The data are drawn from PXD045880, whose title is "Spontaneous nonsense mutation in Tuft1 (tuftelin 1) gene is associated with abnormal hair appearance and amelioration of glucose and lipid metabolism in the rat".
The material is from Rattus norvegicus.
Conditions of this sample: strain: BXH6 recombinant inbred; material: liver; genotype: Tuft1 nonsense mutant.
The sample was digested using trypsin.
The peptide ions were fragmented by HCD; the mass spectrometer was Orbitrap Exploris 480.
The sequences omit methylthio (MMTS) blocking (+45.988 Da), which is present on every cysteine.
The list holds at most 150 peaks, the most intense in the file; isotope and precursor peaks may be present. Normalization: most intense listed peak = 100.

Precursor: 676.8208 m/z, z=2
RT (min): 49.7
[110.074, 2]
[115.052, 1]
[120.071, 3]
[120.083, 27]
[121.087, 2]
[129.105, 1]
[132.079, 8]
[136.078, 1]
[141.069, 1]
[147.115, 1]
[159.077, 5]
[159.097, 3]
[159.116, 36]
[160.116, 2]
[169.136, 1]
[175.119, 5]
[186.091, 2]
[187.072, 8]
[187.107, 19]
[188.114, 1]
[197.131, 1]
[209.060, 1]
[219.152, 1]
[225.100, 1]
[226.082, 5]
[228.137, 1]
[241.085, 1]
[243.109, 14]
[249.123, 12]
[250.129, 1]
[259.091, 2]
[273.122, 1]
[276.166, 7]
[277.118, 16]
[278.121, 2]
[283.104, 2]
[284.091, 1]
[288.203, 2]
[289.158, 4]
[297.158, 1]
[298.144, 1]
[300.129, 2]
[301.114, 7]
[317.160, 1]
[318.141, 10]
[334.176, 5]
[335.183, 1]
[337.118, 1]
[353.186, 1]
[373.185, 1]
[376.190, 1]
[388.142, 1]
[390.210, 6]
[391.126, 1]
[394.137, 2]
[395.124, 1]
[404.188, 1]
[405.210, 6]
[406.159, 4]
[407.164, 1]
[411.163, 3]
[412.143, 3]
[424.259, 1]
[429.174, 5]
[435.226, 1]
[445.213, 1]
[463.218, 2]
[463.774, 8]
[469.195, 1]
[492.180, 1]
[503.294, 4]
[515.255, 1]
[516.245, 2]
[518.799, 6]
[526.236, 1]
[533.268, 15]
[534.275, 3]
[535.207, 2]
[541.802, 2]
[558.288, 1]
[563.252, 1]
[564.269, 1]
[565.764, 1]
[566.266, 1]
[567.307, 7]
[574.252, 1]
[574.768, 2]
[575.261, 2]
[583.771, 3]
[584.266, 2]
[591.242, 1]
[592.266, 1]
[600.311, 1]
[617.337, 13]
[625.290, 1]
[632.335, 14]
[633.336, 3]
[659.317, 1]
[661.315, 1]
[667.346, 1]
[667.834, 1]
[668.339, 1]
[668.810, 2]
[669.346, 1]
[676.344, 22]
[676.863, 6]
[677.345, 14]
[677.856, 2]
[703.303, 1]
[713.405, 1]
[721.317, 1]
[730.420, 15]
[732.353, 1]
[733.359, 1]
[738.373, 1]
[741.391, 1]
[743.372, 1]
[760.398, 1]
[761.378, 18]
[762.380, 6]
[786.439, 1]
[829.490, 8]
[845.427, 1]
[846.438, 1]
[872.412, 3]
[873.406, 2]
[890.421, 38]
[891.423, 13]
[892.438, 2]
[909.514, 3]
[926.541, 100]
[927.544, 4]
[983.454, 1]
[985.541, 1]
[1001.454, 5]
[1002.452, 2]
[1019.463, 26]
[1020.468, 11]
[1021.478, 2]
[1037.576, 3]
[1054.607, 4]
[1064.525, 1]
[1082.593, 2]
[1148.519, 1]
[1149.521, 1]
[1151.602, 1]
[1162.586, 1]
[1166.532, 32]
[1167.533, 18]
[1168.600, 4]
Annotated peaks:
mz,ion
175.119,y1
187.107,b2
249.123,internal FE-CO
250.129,internal FE-CO isotope
259.091,internal EE
276.166,y2
277.118,internal FE
278.121,internal FE isotope
334.176,b3
405.210,y3
406.159,internal FEE
407.164,internal FEE isotope
435.226,a4
463.218,b4
515.255,y4-H2O
516.245,y4-NH3
533.268,y4
534.275,y4 isotope
535.207,internal FEEE
564.269,a5
574.252,b5-H2O
574.768,y9-H2O 2+
575.261,y9-NH3 2+
583.771,y9 2+
592.266,b5
632.335,y5
633.336,y5 isotope
743.372,y6-H2O
761.378,y6
762.380,y6 isotope
872.412,y7-H2O
890.421,y7
891.423,y7 isotope
1001.454,y8-H2O
1002.452,y8-H2O isotope
1019.463,y8
1020.468,y8 isotope
1021.478,y8 2nd isotope
1148.519,y9-H2O
1149.521,y9-H2O isotope
1166.532,y9
1167.533,y9 isotope
Candidate: SVFEEEVQETR
Probability: 0.99
Modifications: none
Elemental formula: C57H89N15O23
Calculated mass: 1351.6256 Da
Error: +1.1 ppm
Backbone bonds with an ion: 9 of 10
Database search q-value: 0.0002
Taxon: Rattus norvegicus
Precursor neutral mass: 1351.627 Da